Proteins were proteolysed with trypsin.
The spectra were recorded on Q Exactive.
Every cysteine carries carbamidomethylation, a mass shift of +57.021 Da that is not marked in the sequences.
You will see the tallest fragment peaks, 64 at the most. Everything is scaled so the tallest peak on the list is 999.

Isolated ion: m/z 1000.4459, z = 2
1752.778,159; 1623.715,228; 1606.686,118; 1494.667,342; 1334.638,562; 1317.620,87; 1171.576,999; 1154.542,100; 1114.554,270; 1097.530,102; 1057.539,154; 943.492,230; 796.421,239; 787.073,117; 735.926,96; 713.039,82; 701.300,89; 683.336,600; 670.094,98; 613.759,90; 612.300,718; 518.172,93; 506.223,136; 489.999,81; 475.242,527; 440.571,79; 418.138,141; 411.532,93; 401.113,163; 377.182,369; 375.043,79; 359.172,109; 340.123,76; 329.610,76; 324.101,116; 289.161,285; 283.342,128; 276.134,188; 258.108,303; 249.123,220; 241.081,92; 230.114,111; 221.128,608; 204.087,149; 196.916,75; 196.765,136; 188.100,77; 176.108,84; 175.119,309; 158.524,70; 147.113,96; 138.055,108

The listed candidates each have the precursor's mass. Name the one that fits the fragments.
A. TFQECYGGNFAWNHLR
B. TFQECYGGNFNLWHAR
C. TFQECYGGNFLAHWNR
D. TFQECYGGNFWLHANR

C, sequence TFQECYGGNFLAHWNR.

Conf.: 0.99
Fragment assignments:
- 175.119: y1
- 221.128: a2
- 230.114: internal-QE-CO
- 249.123: b2
- 258.108: internal-QE
- 276.134: internal-FQ
- 289.161: y2
- 324.101: internal-CY
- 359.172: b3-H2O
- 377.182: b3
- 418.138: internal-QEC
- 475.242: y3
- 506.223: b4
- 612.300: y4
- 683.336: y5
- 796.421: y6
- 943.492: y7
- 1057.539: y8
- 1097.530: y9-NH3
- 1114.554: y9
- 1154.542: y10-NH3
- 1171.576: y10
- 1317.620: y11-NH3
- 1334.638: y11
- 1494.667: y12
- 1606.686: y13-NH3
- 1623.715: y13